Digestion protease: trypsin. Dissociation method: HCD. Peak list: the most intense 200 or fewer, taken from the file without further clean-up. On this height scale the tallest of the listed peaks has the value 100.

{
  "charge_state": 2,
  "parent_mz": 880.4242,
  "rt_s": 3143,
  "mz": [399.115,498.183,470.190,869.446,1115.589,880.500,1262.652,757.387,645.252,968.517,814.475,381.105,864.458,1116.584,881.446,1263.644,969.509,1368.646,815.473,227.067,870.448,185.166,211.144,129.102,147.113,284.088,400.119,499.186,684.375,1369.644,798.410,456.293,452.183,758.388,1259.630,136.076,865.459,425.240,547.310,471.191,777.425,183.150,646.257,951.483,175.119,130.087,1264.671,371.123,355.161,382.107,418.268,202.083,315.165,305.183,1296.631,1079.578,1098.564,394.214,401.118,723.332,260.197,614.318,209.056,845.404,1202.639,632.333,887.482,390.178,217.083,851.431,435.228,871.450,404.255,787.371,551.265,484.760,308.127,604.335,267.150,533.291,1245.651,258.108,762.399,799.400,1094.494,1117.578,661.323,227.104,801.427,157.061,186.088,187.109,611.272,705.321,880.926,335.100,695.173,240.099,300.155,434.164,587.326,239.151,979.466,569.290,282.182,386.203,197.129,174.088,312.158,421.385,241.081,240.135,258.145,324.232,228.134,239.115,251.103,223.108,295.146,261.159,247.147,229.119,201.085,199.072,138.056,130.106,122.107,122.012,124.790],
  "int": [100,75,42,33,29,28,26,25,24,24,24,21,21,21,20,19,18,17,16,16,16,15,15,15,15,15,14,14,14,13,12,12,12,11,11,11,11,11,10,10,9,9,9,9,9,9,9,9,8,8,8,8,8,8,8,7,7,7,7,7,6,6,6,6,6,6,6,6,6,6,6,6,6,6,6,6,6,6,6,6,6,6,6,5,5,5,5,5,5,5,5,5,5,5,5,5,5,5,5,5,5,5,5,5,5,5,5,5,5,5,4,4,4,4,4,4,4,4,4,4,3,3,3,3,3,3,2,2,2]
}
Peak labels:
- 399.12: b4+
- 498.18: b5+
- 470.19: a5+
- 869.45: y8+
- 1115.59: y10+
- 1262.65: y11+
- 645.25: b6+
- 968.52: y9+
- 381.11: b4-H2O+
- 1116.58: y10+ iso1
- 227.07: b2+
- 870.45: y8+ iso1
- 129.10: y1-H2O+
- 147.11: y1+
- 284.09: b3+
- 400.12: b4+ iso1
- 499.19: b5+ iso1
- 684.38: y6+
- 798.41: y7+
- 547.31: y5+
- 471.19: a5+ iso1
- 646.26: b6+ iso1
- 951.48: y9-NH3+
- 130.09: y1-NH3+
- 371.12: a4+
- 382.11: b4-H2O+ iso1
- 418.27: y4+
- 1098.56: y10-NH3+
- 394.21: internal-VFF
- 260.20: y2+
- 209.06: b2-H2O+
- 851.43: y8-H2O+
- 435.23: y8++
- 871.45: y8+ iso2
- 484.76: y9++
- 267.15: internal-FF-CO
- 1117.58: y10+ iso2
- 186.09: internal-AN
- 295.15: internal-FF
- 247.15: internal-VF
- 199.07: a2+
- 130.11: y1-H2O+ iso1
Sequence: EN(-17.03)GDVFFVANHEGTIK
Confidence: 75%